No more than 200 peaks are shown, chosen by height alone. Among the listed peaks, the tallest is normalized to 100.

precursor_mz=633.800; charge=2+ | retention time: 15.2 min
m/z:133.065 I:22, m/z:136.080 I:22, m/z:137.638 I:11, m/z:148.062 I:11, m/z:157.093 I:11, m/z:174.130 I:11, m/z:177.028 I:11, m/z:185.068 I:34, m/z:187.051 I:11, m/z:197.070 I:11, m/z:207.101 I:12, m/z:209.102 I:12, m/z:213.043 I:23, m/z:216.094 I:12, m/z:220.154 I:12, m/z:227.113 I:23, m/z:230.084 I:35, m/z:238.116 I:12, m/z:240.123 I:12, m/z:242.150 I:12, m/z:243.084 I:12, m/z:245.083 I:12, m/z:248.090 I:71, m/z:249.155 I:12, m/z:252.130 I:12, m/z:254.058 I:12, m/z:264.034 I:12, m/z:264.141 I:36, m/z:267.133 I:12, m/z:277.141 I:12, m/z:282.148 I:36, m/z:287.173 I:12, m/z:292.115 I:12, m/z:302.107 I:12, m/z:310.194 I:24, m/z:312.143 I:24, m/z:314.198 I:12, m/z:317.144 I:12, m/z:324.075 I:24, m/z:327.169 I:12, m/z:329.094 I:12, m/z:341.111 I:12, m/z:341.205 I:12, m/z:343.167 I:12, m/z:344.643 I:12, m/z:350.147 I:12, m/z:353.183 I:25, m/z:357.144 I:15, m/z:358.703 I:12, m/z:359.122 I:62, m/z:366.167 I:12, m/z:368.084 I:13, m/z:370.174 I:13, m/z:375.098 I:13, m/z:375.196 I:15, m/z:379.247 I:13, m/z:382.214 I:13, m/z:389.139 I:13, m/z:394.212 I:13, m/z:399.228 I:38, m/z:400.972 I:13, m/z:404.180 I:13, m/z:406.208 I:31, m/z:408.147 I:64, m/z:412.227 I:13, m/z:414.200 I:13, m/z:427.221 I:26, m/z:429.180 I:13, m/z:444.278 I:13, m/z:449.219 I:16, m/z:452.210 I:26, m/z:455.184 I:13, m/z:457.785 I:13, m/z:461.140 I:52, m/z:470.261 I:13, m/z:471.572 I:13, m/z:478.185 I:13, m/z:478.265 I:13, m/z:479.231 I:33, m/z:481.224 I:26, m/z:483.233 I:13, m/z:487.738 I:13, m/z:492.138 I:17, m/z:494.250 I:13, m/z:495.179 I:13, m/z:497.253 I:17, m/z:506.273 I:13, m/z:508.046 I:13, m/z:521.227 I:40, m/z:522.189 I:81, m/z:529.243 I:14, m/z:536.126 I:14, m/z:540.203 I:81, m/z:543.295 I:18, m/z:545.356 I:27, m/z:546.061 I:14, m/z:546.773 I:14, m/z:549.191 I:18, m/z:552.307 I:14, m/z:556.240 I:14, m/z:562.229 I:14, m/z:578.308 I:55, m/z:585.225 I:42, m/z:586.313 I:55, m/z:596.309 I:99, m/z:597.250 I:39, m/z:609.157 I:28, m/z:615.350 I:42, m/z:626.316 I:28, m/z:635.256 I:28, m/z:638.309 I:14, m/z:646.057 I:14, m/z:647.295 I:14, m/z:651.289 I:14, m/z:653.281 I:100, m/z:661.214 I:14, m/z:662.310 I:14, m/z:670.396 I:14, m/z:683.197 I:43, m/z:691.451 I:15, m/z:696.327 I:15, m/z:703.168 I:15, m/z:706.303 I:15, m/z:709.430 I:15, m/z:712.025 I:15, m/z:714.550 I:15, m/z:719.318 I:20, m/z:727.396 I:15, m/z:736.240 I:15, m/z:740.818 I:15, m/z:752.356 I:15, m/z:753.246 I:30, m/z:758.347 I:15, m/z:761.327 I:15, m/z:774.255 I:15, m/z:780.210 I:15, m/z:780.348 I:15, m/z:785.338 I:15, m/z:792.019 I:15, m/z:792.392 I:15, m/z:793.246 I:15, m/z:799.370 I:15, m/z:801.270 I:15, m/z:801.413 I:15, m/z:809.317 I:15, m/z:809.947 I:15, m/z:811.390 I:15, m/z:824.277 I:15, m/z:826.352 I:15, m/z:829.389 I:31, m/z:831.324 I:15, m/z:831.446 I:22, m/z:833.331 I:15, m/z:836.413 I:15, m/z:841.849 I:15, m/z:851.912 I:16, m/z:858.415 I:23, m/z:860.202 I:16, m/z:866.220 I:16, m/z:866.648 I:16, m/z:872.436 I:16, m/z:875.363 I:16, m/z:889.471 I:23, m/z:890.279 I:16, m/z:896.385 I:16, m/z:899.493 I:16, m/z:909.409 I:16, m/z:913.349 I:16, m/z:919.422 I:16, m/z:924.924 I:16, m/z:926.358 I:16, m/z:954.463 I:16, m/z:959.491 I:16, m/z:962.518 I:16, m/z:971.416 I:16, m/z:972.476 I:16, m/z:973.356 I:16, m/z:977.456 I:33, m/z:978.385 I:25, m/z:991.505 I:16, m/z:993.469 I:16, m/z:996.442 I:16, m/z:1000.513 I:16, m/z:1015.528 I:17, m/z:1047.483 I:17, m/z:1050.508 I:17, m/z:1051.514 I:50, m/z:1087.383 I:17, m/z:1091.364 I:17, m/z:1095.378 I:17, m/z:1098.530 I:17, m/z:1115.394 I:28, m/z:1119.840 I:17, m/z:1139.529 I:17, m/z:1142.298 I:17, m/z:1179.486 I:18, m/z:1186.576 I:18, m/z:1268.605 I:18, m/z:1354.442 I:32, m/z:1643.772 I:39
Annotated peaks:
| m/z | ion |
|---|---|
| 133.065 | y1 +N |
| 248.090 | y2 +D |
| 540.203 | y4 +YE |
| 653.281 | y5 +I |
| 752.356 | y6 +V |
| 954.463 | y8 +TT |
| 1051.514 | y9 +P |
| 216.094 | b3 +GSA |
| 414.200 | b5 +PT |
| 727.396 | b8 +TVI |
| 230.084 | y2-18 |
| 359.122 | y3-18 |
| 522.189 | y4-18 |
| 836.413 | y7-17 |
| 497.253 | b6-18 |
| 596.309 | b7-18 |
| 872.436 | b9-18 |
| 399.228 | internal PTTV |
| 406.208 | internal IYE |
| 408.147 | internal YED |
| 521.227 | internal IYED |
| 136.080 | imm Y |
Shortlist:
* GSAPTTVIYEDN (0.99)
Elemental formula: C54H83N13O22
Calculated mass: 1265.5776 Da
Bond coverage: 8 of 11
Protein match: Immunoglobulin lambda variable 6-57 (IGLV6-57, P01721)
Position in protein: 61-72
Order not fixed by the main ion series: G1-A3, Y9-E10

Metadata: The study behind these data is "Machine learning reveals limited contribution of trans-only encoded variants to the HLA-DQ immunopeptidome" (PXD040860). The material is from Homo sapiens. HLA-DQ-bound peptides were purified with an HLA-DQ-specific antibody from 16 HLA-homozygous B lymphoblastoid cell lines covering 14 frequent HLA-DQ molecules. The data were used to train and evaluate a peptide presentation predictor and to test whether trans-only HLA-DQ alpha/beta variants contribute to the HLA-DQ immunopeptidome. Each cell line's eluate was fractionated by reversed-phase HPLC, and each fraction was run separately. The sample: run type: fraction series; strain: IHW09093; material: HLA-homozygous B lymphoblastoid cells; medium: RPMI with 15% fetal bovine serum and sodium pyruvate; extract: HLA-DQ-bound peptides (SPVL3 antibody affinity eluate); fraction: RP-HPLC fraction 18. Which protease was used? None; the peptides were measured undigested. Tandem mass spectra were obtained on TripleTOF 5600.